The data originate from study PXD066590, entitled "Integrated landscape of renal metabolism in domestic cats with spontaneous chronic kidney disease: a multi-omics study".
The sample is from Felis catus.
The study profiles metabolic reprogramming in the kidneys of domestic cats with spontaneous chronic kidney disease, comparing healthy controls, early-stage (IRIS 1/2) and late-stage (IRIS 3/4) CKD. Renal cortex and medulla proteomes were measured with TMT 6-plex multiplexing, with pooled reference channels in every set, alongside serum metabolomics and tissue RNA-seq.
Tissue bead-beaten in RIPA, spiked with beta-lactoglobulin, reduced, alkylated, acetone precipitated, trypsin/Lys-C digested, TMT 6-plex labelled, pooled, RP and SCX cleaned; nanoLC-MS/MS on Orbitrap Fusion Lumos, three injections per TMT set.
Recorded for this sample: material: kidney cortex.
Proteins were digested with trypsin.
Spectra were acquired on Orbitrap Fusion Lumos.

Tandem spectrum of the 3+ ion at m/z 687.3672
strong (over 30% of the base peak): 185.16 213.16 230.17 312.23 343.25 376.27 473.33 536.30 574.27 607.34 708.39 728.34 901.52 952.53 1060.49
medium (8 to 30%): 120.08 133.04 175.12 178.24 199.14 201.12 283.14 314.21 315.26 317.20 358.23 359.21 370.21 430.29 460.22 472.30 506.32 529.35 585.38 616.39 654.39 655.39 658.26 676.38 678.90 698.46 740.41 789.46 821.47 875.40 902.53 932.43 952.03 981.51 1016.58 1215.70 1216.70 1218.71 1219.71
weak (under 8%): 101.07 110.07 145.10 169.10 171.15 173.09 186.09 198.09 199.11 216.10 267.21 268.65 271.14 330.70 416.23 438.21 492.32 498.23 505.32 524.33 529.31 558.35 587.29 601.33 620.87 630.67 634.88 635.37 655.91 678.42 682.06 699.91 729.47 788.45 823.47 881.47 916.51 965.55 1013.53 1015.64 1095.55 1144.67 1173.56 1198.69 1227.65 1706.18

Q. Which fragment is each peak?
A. y_1 +K(tmt) (376.27); y_2 +C(cam) (536.30); y_2(2+) (268.65); y_3 +A (607.34); y_4 +T (708.39); y_5 +L (821.47); y_6 +C(cam) (981.51); y_7 +N (1095.55); b_2 +VI (213.16); b_3 +V (312.23); a_2 (185.16); internal VGN (271.14); internal NPA (283.14); internal VVGN (370.21); internal PANTN (498.23); internal PANTNC(cam) (658.26); C(cam) immonium (133.04); whole tag (230.17)

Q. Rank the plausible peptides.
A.
#1 VIVVGNPANTNC(cam)LTAC(cam)K(tmt)	99%